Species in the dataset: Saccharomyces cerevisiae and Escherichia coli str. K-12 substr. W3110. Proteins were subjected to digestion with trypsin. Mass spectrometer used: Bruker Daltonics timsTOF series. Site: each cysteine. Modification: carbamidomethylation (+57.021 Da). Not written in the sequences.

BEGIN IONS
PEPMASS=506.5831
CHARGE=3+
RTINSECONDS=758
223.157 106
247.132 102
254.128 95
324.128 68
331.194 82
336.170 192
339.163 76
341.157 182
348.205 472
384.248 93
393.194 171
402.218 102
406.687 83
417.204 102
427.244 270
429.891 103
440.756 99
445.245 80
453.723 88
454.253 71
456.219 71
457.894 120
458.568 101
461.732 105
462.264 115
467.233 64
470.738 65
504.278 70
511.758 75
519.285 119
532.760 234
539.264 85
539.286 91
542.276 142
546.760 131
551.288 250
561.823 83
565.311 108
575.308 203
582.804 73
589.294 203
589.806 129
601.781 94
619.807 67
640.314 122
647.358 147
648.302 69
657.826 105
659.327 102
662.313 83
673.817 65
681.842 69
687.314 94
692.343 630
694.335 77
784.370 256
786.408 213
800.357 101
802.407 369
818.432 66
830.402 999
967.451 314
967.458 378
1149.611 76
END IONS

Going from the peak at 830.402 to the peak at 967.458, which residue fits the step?
A residue mass of 137.059, that of histidine (H), matches the observed gap of 137.056.

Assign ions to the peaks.
y3 +HGQ (341.16); y5 +PL (551.29); b4 (427.24); b7 +HEH (830.40); b8 +H (967.46); b9^2+ +P (532.76); b10^2+ +L (589.29); b11^2+ +H (657.83); y3-NH3 (324.13); y6-NH3^2+ (336.17); a7 (802.41); int HPL (348.21)

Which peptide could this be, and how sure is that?
GVNRHEHHPLHGQ
Estimated confidence: 98%
Lower-ranked matches: none in contention